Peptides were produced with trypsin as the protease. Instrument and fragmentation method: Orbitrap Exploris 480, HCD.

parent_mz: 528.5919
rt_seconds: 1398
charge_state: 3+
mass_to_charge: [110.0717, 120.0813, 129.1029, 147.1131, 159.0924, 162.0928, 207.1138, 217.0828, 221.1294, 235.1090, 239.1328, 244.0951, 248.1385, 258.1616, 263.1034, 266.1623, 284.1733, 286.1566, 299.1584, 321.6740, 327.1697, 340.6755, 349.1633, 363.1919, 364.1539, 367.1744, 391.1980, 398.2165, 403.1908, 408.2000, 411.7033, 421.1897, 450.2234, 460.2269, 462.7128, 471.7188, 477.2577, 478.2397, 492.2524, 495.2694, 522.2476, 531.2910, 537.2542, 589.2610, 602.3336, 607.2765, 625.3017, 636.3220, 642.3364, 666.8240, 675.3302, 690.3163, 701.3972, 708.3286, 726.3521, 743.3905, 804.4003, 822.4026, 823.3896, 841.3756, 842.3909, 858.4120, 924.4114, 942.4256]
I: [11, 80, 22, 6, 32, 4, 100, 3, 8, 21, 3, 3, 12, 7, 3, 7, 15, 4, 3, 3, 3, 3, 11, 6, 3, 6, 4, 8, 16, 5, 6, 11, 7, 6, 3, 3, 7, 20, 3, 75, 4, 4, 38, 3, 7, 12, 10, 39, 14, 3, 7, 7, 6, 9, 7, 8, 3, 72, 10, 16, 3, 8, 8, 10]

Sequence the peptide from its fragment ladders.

At charge 3+, a precursor m/z of 528.5919 gives a neutral mass of 1582.754 Da.

y-ion series, C-terminus onward, starting at 19.018 (water plus a proton):
y1 147.1131: +128.0953 = K
y2 284.1733: +137.0602 = H
y3 398.2165: +114.0432 = N
y4 495.2694: +97.0529 = P
y5 642.3364: +147.0670 = F
y6 743.3905: +101.0541 = T
y7 858.4120: +115.0215 = D
MH+ minus the last y ion: 725.35 = residues not identified by this step

Take a proton (1.007) as the start and read the b series from the N-terminus:
b2 235.1090: +234.1017 = a gap, perhaps A + Y, or F + S, or H + P
b ion 625.3017: +390.1927 = residues not identified by this step
b ion 726.3521: +101.0504 = T
b ion 841.3756: +115.0235 = D
b ion 942.4256: +101.0500 = T

Putting the steps together: [234.1017 Da][390.1927 Da]TDTFPNHK. This is not a full sequence.

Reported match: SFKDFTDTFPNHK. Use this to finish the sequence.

234.1017 = SF (calculated 234.100)
390.1927 = KDF (calculated 390.190)
Total: 1582.742 Da calculated, 1582.754 Da from the precursor.

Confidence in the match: confident, 99%
Fragment matches: 147.1131 = y1 | 284.1733 = y2 | 398.2165 = y3 | 495.2694 = y4 | 248.1385 = y4++ | 642.3364 = y5 | 321.6740 = y5++ | 743.3905 = y6 | 858.4120 = y7 | 675.3302 = y11++ | 235.1090 = b2 | 625.3017 = b5 | 726.3521 = b6 | 841.3756 = b7 | 421.1897 = b7++ | 942.4256 = b8 | 471.7188 = b8++ | 129.1029 = y1-H2O | 266.1623 = y2-H2O | 477.2577 = y4-H2O | 478.2397 = y4-NH3 | 363.1919 = y6-H2O++ | 666.8240 = y11-NH3++ | 924.4114 = b8-H2O | 462.7128 = b8-H2O++ | 207.1138 = a2 | 217.0828 = TD internal | 263.1034 = DF internal | 349.1633 = PNH internal | 364.1539 = DFT internal | 391.1980 = FKD internal | 110.0717 = imm. H | 120.0813 = imm. F
Probably mixed in: SFWVSSSEK/2 at m/z 528.76, with 450.2234 = y4 | 537.2542 = y5 | 636.3220 = y6 | 822.4026 = y7